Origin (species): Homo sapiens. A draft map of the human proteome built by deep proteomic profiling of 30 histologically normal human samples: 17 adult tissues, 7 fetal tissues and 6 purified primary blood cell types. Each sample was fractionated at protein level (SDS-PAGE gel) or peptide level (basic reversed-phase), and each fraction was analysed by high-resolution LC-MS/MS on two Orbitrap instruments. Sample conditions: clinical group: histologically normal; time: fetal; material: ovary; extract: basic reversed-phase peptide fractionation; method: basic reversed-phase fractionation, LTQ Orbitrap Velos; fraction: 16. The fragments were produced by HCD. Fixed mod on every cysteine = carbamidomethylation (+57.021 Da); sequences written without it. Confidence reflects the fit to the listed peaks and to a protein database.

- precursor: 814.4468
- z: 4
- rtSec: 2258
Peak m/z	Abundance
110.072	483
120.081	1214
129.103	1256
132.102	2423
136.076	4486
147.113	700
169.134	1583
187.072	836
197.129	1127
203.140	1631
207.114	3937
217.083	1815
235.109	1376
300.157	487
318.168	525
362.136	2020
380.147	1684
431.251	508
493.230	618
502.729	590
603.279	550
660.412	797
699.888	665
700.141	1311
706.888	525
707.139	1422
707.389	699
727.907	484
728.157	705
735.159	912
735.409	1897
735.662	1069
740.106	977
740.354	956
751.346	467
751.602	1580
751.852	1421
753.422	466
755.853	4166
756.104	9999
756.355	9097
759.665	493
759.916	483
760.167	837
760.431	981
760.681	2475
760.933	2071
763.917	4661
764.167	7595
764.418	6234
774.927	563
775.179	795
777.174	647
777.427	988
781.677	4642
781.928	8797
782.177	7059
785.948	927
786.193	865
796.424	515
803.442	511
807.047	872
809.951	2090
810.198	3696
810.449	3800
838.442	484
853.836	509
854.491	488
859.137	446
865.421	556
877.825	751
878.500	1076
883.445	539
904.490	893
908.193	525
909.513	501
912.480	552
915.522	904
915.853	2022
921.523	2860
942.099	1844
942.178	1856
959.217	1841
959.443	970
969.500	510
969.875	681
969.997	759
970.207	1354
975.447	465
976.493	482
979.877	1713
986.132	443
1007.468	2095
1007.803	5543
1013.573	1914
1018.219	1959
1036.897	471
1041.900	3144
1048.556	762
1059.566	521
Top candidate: DTYIENEKLISGKRQELVTKIDHILDAL (90%)
Mods: none; Elemental formula: C144H240N38O47; Cleavages seen: 11 of 27; Species: Homo sapiens; Neutral mass: 3253.758 Da; Residues whose order the peaks leave open: D1-T2, N6-K20, D22-H23
Assigned peaks: 132.10 [y1], 203.14 [y2], 318.17 [y3], 431.25 [y4], 796.42 [y7], 909.51 [y8], 878.50 [y23 3+], 921.52 [y24 3+], 959.22 [y25 3+], 1013.57 [y26 3+], 760.43 [y26 4+], 217.08 [b2], 380.15 [b3], 493.23 [b4], 904.49 [b23 3+], 942.18 [b24 3+], 979.88 [b25 3+], 1018.22 [b26 3+], 1041.90 [b27 3+], 300.16 [y3-H2O], 362.14 [b3-H2O], 975.45 [b8-H2O], 809.95 [p-H2O 4+], 810.20 [p-NH3 4+], 110.07 [Imm-H], 136.08 [Imm-Y], 760.68 [y26 4+ M+1], 760.93 [y26 4+ M+2], 810.45 [p-NH3 4+ M+1]